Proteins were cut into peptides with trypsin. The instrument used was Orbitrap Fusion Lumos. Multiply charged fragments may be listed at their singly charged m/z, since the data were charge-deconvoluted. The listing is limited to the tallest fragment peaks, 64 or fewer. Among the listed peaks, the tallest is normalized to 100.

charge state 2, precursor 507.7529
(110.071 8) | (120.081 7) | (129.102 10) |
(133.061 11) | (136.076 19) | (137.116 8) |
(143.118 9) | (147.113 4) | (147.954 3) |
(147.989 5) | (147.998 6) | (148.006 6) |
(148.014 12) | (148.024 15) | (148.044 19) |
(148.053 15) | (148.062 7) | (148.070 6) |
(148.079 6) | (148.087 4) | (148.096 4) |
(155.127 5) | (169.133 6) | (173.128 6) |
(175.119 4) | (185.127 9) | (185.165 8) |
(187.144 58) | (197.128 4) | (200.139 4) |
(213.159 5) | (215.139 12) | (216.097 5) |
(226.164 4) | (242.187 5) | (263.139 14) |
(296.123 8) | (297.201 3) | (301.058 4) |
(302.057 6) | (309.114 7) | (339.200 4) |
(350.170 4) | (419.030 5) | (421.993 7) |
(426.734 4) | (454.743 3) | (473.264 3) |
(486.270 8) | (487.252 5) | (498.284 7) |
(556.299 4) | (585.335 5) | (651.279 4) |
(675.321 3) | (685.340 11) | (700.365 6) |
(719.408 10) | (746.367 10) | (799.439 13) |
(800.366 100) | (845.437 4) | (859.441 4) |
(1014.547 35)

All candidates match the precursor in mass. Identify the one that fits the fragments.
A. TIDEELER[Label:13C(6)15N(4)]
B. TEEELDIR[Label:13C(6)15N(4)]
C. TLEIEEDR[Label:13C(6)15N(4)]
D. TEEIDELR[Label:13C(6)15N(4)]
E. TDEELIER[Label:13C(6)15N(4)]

TIDEELER[Label:13C(6)15N(4)], choice A. Number of matched b and y ions: 5 for A, 1 for B, 3 for C, 1 for D and 1 for E.

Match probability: 0.95
Peaks accounted for: 185.127 [y1], 187.144 [a2], 197.128 [b2-H2O], 215.139 [b2], 556.299 [y4], 685.340 [y5], 800.366 [y6]